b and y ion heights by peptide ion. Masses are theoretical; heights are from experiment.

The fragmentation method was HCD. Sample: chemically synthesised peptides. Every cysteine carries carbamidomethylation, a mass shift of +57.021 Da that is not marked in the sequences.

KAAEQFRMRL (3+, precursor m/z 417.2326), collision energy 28
132.102	30	y_1
200.139	6	b_2
288.203	4	y_2
400.219	5	b_4
419.243	13	y_3
425.739	28	y_6(2+)
481.747	5	b_8(2+)
490.261	25	y_7(2+)
525.779	322	y_8(2+)
561.298	999	y_9(2+)

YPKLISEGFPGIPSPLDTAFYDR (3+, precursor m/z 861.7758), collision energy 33
175.119	181	y_1
261.123	33	b_2
290.146	33	y_2
389.218	32	b_3
453.209	57	y_3
502.302	72	b_4
549.267	558	y_9(2+)
592.783	90	y_10(2+)
595.316	38	b_11(2+)
600.278	105	y_4
615.386	88	b_5
641.309	232	y_11(2+)
671.315	93	y_5
697.851	22	y_12(2+)
772.362	326	y_6
774.888	31	y_14(2+)
831.461	63	b_7
887.389	336	y_7
888.483	76	b_8
1000.473	98	y_8
1035.551	388	b_9
1097.526	410	y_9
1184.558	136	y_10
1189.625	249	b_11
1281.611	999	y_11
1302.709	232	b_12
1451.717	31	y_13
1548.769	23	y_14

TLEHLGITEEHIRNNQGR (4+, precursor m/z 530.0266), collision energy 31
175.119	153	y_1
215.139	364	b_2
326.177	36	b_6(2+)
332.181	110	y_8(3+)
344.182	65	b_3
372.697	95	y_6(2+)
375.195	93	y_9(3+)
418.210	56	y_10(3+)
429.239	258	y_7(2+)
451.892	442	y_11(3+)
481.241	130	b_4
497.764	571	b_9(2+)
497.768	571	y_8(2+)
508.594	301	y_13(3+)
546.289	179	y_14(3+)
562.285	525	b_10(2+)
562.289	525	y_9(2+)
591.975	597	y_15(3+)
594.325	133	b_5
626.811	552	y_10(2+)
629.322	529	b_16(3+)
634.989	645	y_16(3+)
651.346	315	b_6
672.684	177	y_17(3+)
677.335	999	y_11(2+)
733.877	145	y_12(2+)
762.387	746	y_13(2+)
764.430	129	b_7
818.929	438	y_14(2+)